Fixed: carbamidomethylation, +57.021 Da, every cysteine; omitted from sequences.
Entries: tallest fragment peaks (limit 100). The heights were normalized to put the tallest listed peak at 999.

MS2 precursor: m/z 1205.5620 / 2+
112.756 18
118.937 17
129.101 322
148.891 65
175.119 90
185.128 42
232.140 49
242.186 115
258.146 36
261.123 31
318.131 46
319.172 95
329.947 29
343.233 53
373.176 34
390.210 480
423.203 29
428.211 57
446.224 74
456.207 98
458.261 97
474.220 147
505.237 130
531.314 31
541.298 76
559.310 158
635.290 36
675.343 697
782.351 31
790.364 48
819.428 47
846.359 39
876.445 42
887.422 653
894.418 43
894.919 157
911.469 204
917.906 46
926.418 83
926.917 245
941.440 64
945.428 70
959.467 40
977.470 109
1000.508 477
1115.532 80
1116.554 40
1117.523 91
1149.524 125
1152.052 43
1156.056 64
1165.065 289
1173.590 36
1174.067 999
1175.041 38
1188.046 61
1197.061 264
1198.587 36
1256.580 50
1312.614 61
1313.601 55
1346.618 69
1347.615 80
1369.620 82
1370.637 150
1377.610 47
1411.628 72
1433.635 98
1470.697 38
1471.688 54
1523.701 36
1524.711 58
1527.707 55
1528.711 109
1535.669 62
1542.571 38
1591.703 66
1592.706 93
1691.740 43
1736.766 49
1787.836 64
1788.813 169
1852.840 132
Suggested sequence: IKTDTPYGTGGGM[+15.9949]DLPN[+0.9840]GLDASGR
Confidence: high
Alternatives: none in contention
PTMs: oxidation on M13 and deamidation on N17 | Elemental formula: C100H160N28O39S | Calculated monoisotopic mass: 2409.1118 Da | Cleavages seen: 17 of 23 | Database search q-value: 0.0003 | Source protein: Photosystem II 10 kDa polypeptide, chloroplastic (KIW84_010153, A0A9D5BDU1) | Position in protein: 43-66 | Organism: Pisum sativum
Fragment ions: 675.343 [y7], 887.422 [y9], 390.210 [y4], 1000.508 [y10], 1197.061 [parent-NH3(2+)], 559.310 [b5], 505.237 [y5], 242.186 [b2], 1433.635 [y15], 458.261 [b4], 319.172 [y3], 1592.706 [y17 isotope], 175.119 [y1], 926.418 [y19(2+)], 1347.615 [b14-CH4SO isotope], 1115.532 [y11], 541.298 [b5-H2O], 446.224 [int(KTDT)], 1346.618 [b14-CH4SO], 1591.703 [y17], 1312.614 [y14-CH4SO], 1524.711 [b15 isotope], 1527.707 [y17-CH4SO], 343.233 [b3], 232.140 [y2], 1736.766 [y18-H2O], 790.364 [y8], 819.428 [b7], 917.906 [y19-NH3(2+)], 318.131 [int(TDT)], 894.418 [y19-CH4SO(2+)], 876.445 [b8], 1523.701 [b15], 531.314 [a5], 261.123 [int(PY)]

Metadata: Species of origin: Lathyrus oleraceus. Sample conditions: material: chloroplast membrane fraction; extract: sucrose gradient membrane fraction, in-gel tryptic digest. The proteins were cleaved with trypsin. Mass spectrometer: Orbitrap Eclipse.